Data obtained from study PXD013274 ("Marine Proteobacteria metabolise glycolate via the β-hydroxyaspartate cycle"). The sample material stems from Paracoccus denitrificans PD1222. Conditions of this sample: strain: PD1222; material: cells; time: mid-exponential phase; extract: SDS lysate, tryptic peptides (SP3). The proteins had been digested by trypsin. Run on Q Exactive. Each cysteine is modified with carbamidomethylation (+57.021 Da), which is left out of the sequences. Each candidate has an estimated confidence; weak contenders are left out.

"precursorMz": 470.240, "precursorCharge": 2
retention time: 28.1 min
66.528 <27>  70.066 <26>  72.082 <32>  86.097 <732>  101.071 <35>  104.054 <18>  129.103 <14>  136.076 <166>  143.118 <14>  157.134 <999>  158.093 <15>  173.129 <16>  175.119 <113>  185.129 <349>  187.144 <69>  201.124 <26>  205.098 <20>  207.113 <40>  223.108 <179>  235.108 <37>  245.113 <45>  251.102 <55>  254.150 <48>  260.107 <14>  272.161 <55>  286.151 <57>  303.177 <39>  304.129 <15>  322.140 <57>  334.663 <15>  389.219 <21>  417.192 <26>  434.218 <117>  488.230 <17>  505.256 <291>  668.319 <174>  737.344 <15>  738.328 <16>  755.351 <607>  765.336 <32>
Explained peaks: 86.097 -> Imm-L/I, 101.071 -> Imm-Q, 104.054 -> Imm-M, 136.076 -> Imm-Y, 157.134 -> a2, 158.093 -> y1-17, 173.129 -> internal LS-28, 175.119 -> y1, 185.129 -> b2, 201.124 -> internal LS, 207.113 -> internal YA-28, 223.108 -> internal SY-28, 235.108 -> internal YA, 251.102 -> internal SY, 254.150 -> b3-18, 260.107 -> internal MQ, 272.161 -> b3, 286.151 -> y2-17, 303.177 -> y2, 304.129 -> internal SYA-18, 322.140 -> internal SYA, 334.663 -> y5^2, 417.192 -> y3-17, 434.218 -> y3, 488.230 -> y4-17, 505.256 -> y4, 668.319 -> y5, 737.344 -> y6-18, 738.328 -> y6-17, 755.351 -> y6
Rank 1: ALSYAMQR 99%
Theoretical neutral mass: 938.4644 Da
Bonds covered: 6 of 7
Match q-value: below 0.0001
Measured neutral mass: 938.465 Da